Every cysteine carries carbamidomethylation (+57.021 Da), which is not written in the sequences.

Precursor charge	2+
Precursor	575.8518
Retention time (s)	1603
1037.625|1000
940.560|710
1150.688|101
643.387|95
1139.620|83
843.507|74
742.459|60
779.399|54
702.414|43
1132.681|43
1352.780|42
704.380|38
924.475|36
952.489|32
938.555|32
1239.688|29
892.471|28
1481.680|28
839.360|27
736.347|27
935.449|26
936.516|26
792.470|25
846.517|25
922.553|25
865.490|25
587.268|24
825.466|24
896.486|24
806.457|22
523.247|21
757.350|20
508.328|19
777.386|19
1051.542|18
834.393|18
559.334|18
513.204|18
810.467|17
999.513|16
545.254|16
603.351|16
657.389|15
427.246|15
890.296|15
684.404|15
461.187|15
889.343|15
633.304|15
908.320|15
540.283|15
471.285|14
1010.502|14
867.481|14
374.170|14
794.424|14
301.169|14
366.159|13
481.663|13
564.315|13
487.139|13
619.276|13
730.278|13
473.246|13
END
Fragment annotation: 643.387 y6, 742.459 y7, 792.470 b8, 843.507 y8, 922.553 y9-H2O, 940.560 y9, 1037.625 y10
Rank 1: IPPTVGLNIAR
Match probability: 99%
Competing matches: none close
Modified residues: none
Formula: C52H91N15O14
Intensity explained: 59%
Backbone bonds with an ion: 6 of 10
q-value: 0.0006
Neutral mass: 1149.689 Da
Order not fixed by the main ion series: G6-N8, I9-R11

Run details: Biological source: Phytophthora nicotianae. Conditions of this sample: material: zoospore flagella membrane fraction; time: zoospore stage; medium: V8 liquid medium, then 2% water agar for 7 days, zoospores released in water; extract: membrane-enriched (Mem-PER), SDS-PAGE gel band in-gel tryptic digest. Protease: trypsin. Instrument of acquisition: timsTOF Pro.